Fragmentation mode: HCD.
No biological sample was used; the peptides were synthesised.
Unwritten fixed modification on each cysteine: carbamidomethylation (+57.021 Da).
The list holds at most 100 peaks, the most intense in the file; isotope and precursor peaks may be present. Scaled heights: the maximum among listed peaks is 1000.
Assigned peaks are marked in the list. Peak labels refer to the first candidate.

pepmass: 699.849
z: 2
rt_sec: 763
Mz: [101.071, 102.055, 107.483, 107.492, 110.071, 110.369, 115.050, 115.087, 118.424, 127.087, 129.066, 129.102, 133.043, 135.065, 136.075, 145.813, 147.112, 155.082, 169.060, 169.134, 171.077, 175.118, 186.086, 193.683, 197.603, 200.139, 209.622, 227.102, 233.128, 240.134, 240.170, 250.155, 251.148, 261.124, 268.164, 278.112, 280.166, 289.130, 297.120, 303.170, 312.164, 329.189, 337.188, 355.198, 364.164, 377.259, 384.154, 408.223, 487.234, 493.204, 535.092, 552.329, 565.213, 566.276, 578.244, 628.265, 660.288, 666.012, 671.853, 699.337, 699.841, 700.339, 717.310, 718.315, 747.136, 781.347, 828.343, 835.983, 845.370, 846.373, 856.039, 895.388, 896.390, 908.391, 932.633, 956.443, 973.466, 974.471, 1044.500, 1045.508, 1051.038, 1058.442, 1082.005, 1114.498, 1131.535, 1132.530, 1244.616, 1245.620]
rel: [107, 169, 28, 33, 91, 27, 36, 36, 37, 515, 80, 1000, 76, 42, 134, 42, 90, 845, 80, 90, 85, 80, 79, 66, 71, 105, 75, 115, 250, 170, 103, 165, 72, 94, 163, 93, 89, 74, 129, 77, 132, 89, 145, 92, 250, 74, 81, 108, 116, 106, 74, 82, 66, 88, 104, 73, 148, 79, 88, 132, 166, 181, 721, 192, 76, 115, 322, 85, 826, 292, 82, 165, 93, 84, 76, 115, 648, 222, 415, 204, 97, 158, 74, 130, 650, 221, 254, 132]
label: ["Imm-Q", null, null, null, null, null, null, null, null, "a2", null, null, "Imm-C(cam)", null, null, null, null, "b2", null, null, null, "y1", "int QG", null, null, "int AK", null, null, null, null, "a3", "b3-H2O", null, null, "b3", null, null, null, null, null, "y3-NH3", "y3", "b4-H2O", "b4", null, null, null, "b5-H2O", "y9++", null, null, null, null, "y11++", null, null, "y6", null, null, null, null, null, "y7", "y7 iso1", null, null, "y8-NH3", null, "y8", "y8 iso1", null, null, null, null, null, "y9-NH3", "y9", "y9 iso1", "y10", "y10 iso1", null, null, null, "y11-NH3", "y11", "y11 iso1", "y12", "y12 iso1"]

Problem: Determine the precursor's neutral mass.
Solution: 1397.683 Da, the result of (m/z minus 1.00728) times 2.

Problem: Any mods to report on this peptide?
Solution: No reportable modification.

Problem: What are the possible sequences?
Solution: GPLSAKQGNGCGPR (prob. 0.99)

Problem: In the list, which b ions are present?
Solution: b2, b3 and b4.

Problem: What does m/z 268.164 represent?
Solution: m/z 268.164: b3, the first 3 residues (GPL), charge 1+.

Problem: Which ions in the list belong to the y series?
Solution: y1, y3, y6, y7, y8, y9, y10, y11 and y12.